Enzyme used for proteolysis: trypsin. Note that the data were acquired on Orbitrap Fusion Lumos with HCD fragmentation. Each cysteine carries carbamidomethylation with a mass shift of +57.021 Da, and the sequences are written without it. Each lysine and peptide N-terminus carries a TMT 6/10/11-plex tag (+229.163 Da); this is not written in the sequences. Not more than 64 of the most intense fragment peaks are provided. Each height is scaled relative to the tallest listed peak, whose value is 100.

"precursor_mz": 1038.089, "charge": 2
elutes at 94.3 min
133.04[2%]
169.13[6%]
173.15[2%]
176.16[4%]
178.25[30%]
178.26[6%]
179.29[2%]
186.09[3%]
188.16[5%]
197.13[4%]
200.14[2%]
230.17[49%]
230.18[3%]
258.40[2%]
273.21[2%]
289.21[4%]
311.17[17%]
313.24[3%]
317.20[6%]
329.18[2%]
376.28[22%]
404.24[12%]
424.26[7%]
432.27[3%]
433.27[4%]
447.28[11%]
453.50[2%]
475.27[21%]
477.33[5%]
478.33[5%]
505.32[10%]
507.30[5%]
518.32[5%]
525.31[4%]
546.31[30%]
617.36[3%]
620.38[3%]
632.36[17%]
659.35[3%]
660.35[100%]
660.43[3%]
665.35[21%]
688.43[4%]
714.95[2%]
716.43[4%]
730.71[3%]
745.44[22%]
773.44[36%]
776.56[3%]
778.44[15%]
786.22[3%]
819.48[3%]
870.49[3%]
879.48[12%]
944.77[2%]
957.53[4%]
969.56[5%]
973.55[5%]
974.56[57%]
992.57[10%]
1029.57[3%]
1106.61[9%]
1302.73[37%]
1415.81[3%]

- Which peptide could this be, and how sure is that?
  SSAANIPVNLTLCEK, almost certain, 99%

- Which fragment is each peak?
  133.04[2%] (immonium C(cam))
169.13[6%] (int PV-CO)
173.15[2%] (unassigned)
176.16[4%] (unassigned)
178.25[30%] (unassigned)
178.26[6%] (unassigned)
179.29[2%] (unassigned)
186.09[3%] (int AN)
188.16[5%] (unassigned)
197.13[4%] (int PV)
200.14[2%] (unassigned)
230.17[49%] (cleaved tag)
230.18[3%] (unassigned)
258.40[2%] (unassigned)
273.21[2%] (unassigned)
289.21[4%] (a1)
311.17[17%] (int PVN)
313.24[3%] (unassigned)
317.20[6%] (b1)
329.18[2%] (int NLT)
376.28[22%] (y1)
404.24[12%] (b2)
424.26[7%] (int NIPV)
432.27[3%] (unassigned)
433.27[4%] (unassigned)
447.28[11%] (a3)
453.50[2%] (unassigned)
475.27[21%] (b3)
477.33[5%] (unassigned)
478.33[5%] (unassigned)
505.32[10%] (y2)
507.30[5%] (unassigned)
518.32[5%] (a4)
525.31[4%] (int PVNLT)
546.31[30%] (b4)
617.36[3%] (unassigned)
620.38[3%] (unassigned)
632.36[17%] (a5)
659.35[3%] (unassigned)
660.35[100%] (b5)
660.43[3%] (unassigned)
665.35[21%] (y3)
688.43[4%] (unassigned)
714.95[2%] (unassigned)
716.43[4%] (unassigned)
730.71[3%] (unassigned)
745.44[22%] (a6)
773.44[36%] (b6)
776.56[3%] (unassigned)
778.44[15%] (y4)
786.22[3%] (unassigned)
819.48[3%] (unassigned)
870.49[3%] (b7)
879.48[12%] (y5)
944.77[2%] (unassigned)
957.53[4%] (unassigned)
969.56[5%] (b8)
973.55[5%] (unassigned)
974.56[57%] (y6-H2O)
992.57[10%] (y6)
1029.57[3%] (precursor-NH3²⁺)
1106.61[9%] (y7)
1302.73[37%] (y9)
1415.81[3%] (y10)